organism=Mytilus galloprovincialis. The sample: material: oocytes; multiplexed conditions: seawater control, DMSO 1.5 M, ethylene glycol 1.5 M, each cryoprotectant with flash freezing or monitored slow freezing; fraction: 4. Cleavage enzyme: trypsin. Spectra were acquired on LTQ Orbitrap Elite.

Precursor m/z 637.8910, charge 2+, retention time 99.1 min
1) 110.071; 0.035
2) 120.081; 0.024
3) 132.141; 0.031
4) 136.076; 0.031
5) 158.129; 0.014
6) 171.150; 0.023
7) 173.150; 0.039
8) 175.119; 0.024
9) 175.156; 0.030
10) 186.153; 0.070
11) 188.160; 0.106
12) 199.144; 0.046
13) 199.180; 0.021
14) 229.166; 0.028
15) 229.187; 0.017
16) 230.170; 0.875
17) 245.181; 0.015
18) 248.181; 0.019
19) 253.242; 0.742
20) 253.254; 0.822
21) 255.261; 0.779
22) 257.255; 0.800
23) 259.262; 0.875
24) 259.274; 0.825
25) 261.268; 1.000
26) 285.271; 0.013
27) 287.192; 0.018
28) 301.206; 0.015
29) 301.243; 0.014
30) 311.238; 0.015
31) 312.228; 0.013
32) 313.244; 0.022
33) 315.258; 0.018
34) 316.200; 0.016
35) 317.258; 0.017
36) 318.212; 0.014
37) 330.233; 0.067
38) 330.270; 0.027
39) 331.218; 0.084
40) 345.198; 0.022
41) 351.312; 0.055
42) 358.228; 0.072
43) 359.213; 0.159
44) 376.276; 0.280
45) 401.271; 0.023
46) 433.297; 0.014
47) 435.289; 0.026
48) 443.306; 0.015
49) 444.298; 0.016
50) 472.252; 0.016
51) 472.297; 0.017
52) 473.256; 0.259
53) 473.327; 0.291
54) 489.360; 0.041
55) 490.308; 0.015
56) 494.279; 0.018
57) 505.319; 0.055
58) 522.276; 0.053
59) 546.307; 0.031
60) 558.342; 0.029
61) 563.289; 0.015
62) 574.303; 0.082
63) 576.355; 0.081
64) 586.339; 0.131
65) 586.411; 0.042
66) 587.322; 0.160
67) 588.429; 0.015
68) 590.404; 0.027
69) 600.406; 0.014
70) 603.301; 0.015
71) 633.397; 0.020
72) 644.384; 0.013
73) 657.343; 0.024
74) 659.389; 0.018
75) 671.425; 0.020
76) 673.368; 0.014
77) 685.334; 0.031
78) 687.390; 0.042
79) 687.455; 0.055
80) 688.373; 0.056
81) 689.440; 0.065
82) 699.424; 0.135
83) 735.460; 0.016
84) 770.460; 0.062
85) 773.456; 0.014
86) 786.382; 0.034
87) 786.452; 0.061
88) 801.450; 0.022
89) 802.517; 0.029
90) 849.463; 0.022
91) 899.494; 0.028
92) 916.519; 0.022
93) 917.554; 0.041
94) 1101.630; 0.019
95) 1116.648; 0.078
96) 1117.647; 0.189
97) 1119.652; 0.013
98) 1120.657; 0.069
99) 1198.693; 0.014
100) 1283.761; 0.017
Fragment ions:
y1+: 376.276
y2+: 505.319
y3+: 576.355
y4+: 689.440
y5+: 802.517
y6+: 917.554
b1+: 358.228
b2+: 473.256
b3+: 586.339
b4+: 699.424
b5+: 770.460
y4-H2O+: 671.425
a1+: 330.233
a3+: 558.342
cleaved tag: 230.170
Peptide call: [+229.1629]-QDLLAEK[+229.1629]
Confidence: 0.90
Lower-ranked matches: n/a
Molecular formula: C51[13C]8H101N11[15N]2O17
Precursor mass error: +2.1 ppm
Bonds covered: 6 of 6
Stretches of unproven order: none